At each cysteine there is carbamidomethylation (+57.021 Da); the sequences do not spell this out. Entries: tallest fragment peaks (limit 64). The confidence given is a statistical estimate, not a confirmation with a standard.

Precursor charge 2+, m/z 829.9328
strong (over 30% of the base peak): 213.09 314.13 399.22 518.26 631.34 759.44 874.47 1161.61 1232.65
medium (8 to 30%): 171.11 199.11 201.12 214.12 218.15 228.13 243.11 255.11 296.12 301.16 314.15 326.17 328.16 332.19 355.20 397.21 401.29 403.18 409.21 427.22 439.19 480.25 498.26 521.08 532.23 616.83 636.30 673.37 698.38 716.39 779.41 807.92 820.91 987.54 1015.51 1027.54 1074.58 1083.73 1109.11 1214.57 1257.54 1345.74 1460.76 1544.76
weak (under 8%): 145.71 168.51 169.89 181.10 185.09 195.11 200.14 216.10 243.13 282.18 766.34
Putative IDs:
#1 TPDLASSIDKLGENAK: very strong, 99%
Molecular formula: C70H119N19O27
Bond coverage: 13 of 15
Taxon: Caenorhabditis elegans
Observed mass: 1657.851 Da
Ions assigned: 171.11 is a2, 181.10 is b2-H2O, 185.09 is int PD-CO, 199.11 is b2, 200.14 is y2-H2O, 201.12 is y2-NH3, 213.09 is int PD, 218.15 is y2, 296.12 is b3-H2O, 314.13 is b3, 326.17 is int PDL, 332.19 is y3, 397.21 is int PDLA, 399.22 is a4, 403.18 is int SSID, 409.21 is b4-H2O, 427.22 is b4, 480.25 is b5-H2O, 498.26 is b5, 518.26 is y5, 616.83 is y12²⁺, 631.34 is y6, 673.37 is y13²⁺, 759.44 is y7, 779.41 is y15²⁺, 874.47 is y8, 987.54 is y9, 1074.58 is y10, 1161.61 is y11, 1232.65 is y12, 1345.74 is y13, 1460.76 is y14

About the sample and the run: The sample derives from Caenorhabditis elegans. Meiotic nuclei isolated from young adults; anti-HA immunoprecipitation of SYP-4::HA, SDS-PAGE, in-gel trypsin or chymotrypsin digestion; nanoLC C18 (HSS T3) coupled to Orbitrap Fusion Lumos, positive mode, data-dependent MS/MS; Mascot search with phospho (STY). The digesting enzyme was chymotrypsin.